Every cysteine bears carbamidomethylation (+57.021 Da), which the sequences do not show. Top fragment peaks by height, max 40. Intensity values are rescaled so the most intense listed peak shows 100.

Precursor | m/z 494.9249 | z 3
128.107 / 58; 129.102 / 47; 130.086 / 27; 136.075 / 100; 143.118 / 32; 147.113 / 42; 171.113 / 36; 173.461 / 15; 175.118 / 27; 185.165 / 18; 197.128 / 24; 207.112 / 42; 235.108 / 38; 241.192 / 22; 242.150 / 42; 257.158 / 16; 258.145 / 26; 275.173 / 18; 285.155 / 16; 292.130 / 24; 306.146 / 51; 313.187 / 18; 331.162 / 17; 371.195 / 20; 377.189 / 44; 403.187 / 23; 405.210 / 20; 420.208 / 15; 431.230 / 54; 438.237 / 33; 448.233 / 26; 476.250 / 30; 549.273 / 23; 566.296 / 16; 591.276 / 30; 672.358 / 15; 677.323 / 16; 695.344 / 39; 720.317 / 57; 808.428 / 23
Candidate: VAAYAAQLEQYQK
ID confidence: very strong, 99%
Competing matches: none
Intensity explained: 62%; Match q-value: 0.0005; Protein match: Beta-soluble NSF attachment protein (Napb, P28663); Protein positions: 168-180; Precursor neutral mass: 1481.753 Da; Stretches of unproven order: V1-A2, A6-Q7
Fragment ions: {"147.113": "y1", "275.173": "y2", "438.237": "y3", "566.296": "y4", "695.344": "y5", "808.428": "y6", "171.113": "b2", "242.150": "b3", "405.210": "b4", "476.250": "b5", "129.102": "y1-H2O", "130.086": "y1-NH3", "258.145": "y2-NH3", "549.273": "y4-NH3", "677.323": "y5-H2O", "143.118": "a2", "207.112": "AY-CO internal", "235.108": "AY internal", "292.130": "QY internal", "306.146": "AAY internal", "313.187": "AQL internal", "371.195": "QLE internal", "136.075": "imm Y"}

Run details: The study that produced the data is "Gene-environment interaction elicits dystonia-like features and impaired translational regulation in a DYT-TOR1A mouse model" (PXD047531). Organism: Mus musculus. Sample details: material: cerebral cortex; treatment: naive (no nerve injury); fraction: 5. The protease here was trypsin. How were the spectra acquired? On Orbitrap Fusion, using HCD.